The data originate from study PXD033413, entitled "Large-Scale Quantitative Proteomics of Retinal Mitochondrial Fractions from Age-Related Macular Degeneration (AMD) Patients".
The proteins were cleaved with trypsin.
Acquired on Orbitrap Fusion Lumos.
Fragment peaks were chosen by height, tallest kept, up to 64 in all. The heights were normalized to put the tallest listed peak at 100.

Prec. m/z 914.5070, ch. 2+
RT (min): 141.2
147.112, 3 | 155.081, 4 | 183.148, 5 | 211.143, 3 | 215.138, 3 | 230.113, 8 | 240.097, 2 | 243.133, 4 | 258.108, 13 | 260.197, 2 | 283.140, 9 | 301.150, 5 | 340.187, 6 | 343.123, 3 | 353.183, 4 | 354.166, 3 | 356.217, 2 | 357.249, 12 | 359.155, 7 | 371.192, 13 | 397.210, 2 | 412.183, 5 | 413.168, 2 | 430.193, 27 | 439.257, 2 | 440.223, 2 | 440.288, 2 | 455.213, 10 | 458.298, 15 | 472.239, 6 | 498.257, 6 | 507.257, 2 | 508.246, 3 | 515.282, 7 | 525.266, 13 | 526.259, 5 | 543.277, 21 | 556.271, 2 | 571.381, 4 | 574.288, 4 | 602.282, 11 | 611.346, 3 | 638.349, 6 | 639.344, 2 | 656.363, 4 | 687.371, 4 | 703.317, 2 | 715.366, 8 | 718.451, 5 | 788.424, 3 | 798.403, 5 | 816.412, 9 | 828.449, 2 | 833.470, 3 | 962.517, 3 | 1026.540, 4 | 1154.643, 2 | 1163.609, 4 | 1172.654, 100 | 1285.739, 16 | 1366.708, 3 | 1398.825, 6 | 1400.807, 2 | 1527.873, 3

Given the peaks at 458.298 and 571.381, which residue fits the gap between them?
Gap of 113.083 observed, consistent with residue mass 113.084 for leucine or isoleucine (L/I).

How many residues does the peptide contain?
A total of 16 residues.

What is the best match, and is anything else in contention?
ATQELIPIEDFITPLK
ID confidence: 0.99

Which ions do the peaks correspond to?
147.112: y1
155.081: b2-H2O
183.148: internal IP-CO
211.143: internal IP
215.138: internal IT
230.113: internal TQ
240.097: internal QE-H2O
243.133: internal EL
258.108: internal QE
260.197: y2
283.140: b3-H2O
301.150: b3
340.187: internal PIE
353.183: internal QEL-H2O
356.217: internal ELI
357.249: y3
359.155: internal TQE
371.192: internal QEL
412.183: b4-H2O
413.168: b4-NH3
430.193: b4
440.288: y4-H2O
455.213: internal PIED
458.298: y4
472.239: internal TQEL
515.282: a5
525.266: b5-H2O
543.277: b5
571.381: y5
602.282: internal PIEDF
638.349: b6-H2O
656.363: b6
715.366: internal PIEDFI
718.451: y6
833.470: y7
962.517: y8
1154.643: y10-H2O
1172.654: y10
1285.739: y11
1398.825: y12
1527.873: y13

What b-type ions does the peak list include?
b3, b4, b5 and b6.

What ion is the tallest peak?
m/z 1172.654, ion y10, the last 10 residues (PIEDFITPLK), charge 1+.

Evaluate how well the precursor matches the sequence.
Calc. m/z 914.5088, error -1.9 ppm.

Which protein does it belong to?
Large ribosomal subunit protein mL40 (MRPL40, Q9NQ50), residues 78 to 93.